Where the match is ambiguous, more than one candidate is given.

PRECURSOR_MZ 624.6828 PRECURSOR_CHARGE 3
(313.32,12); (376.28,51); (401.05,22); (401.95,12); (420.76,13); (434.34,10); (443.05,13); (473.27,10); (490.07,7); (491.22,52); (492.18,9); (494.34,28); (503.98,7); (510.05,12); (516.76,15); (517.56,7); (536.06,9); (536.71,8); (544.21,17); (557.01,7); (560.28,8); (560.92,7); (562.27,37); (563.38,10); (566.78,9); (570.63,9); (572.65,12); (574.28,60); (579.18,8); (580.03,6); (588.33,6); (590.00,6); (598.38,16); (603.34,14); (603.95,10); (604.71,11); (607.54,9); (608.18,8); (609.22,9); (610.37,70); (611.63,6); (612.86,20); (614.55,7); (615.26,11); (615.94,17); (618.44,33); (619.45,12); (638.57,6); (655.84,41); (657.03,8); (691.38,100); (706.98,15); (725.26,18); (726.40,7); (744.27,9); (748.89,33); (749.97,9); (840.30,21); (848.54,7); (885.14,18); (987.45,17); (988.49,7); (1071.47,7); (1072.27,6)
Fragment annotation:
mz,ion
376.28,y1
491.22,y2
562.27,y3
725.26,y4
516.76,y6 2+
840.30,b6
420.76,b6 2+
987.45,b7
494.34,b7 2+
574.28,b8 2+
655.84,b9 2+
691.38,b10 2+
748.89,b11 2+
544.21,y3-H2O
618.44,p-H2O 3+
492.18,y2 M+1
563.38,y3 M+1
726.40,y4 M+1
988.49,b7 M+1
Candidate sequences:
1) (tmt)-SLSPLLFC(cam)YADK(tmt) | secure, 99%
Modifications: a TMT 6/10/11-plex tag on the N-terminus, carbamidomethylation on C8 and a TMT 6/10/11-plex tag on K12
Calculated mass: 1871.0269 Da
Matched intensity: 53%
Backbone bonds with an ion: 6 of 11
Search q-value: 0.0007
From protein: Vacuolar protein sorting 13D (Vps13d, B1ART2)
Residues: 3318-3329
Taxon: Mus musculus
Precursor neutral mass: 1871.027 Da
Order not shown by the fragments: S1-L6

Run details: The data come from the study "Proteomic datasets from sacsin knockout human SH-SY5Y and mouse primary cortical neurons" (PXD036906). The sample was sourced from Mus musculus. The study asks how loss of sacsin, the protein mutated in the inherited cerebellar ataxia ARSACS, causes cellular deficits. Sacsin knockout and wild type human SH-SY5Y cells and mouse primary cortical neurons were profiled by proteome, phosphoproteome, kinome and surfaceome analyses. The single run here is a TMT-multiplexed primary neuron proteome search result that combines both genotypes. The protein sample was treated with trypsin for digestion. Which fragmentation method? CID. Fragment masses are of low resolution, good to about 0.5 m/z.